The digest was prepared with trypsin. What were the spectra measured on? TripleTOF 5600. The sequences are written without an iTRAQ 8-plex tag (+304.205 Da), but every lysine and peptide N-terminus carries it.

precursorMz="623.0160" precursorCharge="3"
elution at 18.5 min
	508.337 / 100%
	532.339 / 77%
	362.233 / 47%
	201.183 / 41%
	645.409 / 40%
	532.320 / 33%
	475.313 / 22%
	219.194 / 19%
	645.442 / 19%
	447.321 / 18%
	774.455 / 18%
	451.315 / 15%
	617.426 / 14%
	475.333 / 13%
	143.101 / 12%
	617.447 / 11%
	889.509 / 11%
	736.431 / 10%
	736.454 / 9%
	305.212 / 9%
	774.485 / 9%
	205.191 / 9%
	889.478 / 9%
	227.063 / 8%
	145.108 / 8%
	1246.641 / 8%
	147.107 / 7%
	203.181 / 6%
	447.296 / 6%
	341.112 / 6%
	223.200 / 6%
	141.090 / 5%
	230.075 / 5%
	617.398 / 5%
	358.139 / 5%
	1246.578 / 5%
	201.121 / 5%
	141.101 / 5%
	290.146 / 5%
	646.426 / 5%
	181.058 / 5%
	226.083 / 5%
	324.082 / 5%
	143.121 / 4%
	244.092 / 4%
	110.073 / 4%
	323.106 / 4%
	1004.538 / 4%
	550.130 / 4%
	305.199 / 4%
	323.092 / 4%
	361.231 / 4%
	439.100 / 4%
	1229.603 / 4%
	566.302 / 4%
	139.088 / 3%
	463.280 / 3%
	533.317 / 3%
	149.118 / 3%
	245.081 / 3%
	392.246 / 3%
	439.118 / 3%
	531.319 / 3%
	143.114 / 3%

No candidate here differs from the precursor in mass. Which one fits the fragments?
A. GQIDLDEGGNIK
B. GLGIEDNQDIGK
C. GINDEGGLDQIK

Answer: B

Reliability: almost certain, 99%
Fragment ions:
mz,ion
451.315,y1
508.337,y2
736.454,y4
362.233,b1
475.313,b2
532.339,b3
645.409,b4
774.455,b5
889.478,b6
1246.641,b9
1229.603,b9-17
447.321,a2
617.426,a4
230.075,int. DN
244.092,int. QD
358.139,int. DNQ
305.212,intact tag